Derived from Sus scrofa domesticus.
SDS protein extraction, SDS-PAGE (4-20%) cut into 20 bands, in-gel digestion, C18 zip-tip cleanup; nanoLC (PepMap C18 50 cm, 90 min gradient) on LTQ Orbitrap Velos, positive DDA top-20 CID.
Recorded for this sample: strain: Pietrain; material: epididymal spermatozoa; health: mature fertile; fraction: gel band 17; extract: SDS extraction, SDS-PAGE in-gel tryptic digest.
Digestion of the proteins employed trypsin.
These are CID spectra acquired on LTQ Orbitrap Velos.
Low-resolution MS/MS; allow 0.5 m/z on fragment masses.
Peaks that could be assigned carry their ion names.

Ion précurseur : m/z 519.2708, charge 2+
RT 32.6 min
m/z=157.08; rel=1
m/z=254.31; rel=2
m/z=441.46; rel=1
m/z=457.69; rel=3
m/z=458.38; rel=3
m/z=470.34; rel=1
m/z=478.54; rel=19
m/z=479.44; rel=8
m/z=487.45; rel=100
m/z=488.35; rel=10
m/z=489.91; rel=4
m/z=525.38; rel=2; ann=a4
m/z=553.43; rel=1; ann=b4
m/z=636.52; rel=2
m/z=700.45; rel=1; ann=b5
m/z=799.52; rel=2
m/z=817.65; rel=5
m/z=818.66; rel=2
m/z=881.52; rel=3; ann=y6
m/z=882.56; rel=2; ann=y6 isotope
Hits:
1. RPLWM[+15.9949]YR | probable
PTMs: oxidation on M5 | Elemental formula: C48H72N14O10S | Calculated mass: 1036.5277 Da | Precursor error: -0.6 ppm | Explained intensity: 6% | Bond coverage: 3 of 6 | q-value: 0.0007 | Neutral mass: 1036.527 Da | Residues the ladder does not order: P2-W4, Y6-R7